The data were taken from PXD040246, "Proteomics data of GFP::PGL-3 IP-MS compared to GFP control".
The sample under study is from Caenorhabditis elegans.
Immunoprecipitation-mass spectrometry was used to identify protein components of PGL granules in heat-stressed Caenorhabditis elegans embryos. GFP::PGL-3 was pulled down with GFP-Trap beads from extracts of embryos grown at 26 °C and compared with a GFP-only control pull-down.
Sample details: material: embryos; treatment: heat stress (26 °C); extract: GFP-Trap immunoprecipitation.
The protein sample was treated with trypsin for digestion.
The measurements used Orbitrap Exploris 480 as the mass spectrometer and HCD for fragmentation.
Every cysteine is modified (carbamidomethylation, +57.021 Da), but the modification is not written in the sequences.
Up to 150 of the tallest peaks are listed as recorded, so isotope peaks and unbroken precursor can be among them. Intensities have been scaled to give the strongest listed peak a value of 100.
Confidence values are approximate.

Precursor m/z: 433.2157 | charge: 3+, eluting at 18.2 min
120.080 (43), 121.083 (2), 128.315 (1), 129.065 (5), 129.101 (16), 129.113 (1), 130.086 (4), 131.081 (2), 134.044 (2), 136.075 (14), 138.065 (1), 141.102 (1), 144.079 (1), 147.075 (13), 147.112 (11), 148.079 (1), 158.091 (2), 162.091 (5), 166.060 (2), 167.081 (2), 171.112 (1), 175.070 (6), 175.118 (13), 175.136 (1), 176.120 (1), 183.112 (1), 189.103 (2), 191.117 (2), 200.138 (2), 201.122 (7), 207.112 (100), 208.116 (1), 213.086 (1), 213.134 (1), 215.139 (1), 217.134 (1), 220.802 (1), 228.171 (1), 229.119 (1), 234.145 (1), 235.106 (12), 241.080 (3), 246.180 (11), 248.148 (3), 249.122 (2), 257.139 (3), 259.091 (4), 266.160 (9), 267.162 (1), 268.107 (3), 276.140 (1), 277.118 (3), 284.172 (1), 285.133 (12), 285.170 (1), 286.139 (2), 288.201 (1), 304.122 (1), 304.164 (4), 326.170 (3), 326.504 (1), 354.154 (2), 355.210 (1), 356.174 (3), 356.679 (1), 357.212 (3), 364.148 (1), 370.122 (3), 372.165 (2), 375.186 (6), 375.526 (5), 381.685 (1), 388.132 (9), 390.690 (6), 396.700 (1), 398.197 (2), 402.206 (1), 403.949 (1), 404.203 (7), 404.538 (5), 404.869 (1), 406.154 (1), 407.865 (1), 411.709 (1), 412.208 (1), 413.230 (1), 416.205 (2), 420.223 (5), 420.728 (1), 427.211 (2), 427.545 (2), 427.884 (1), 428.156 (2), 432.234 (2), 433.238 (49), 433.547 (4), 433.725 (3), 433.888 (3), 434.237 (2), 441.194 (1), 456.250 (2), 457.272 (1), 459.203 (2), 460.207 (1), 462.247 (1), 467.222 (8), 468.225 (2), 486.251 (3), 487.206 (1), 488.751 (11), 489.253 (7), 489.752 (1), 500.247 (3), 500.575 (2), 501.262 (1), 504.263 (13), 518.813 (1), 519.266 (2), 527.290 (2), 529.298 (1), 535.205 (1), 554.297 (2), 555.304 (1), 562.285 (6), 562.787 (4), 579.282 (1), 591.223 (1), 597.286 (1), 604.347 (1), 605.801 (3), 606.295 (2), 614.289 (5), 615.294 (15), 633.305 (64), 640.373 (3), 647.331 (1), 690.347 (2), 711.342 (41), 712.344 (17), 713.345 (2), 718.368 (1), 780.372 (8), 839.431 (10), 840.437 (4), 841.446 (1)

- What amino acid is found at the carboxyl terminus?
  Arginine [R].

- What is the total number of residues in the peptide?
  Residue count: 10.

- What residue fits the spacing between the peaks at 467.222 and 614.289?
  The two peaks differ by 147.067; this matches phenylalanine (F), residue mass 147.068.

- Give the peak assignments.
  - 175.118: y1
- 467.222: y3
- 614.289: y4
- 711.342: y5
- 356.174: y5++
- 839.431: y6
- 420.223: y6++
- 488.751: y7++
- 326.170: y7+++
- 562.285: y8++
- 605.801: y9++
- 404.203: y9+++
- 175.070: b2
- 416.205: b7++
- 158.091: y1-NH3
- 411.709: y6-NH3++
- 597.286: y9-NH3++
- 147.075: a2
- 427.211: prec-H2O+++
- 354.154: int. SFH-H2O
- 372.165: int. SFH
- 413.230: int. FHK
- 120.080: immonium F
- 129.113: immonium R
- 136.075: immonium Y
- 121.083: immonium F iso1
- 148.079: a2 iso1
- 176.120: y1 iso1
- 326.504: y7+++ iso1
- 356.679: y5++ iso1
- 404.538: y9+++ iso1
- 404.869: y9+++ iso2
- 412.208: y6-NH3++ iso1
- 420.728: y6++ iso1
- 427.545: prec-H2O+++ iso1
- 468.225: y3 iso1
- 489.253: y7++ iso1
- 489.752: y7++ iso2
- 562.787: y8++ iso1
- 712.344: y5 iso1
- 713.345: y5 iso2
- 840.437: y6 iso1
- 841.446: y6 iso2

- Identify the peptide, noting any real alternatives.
  SSFHKPFYER [99%]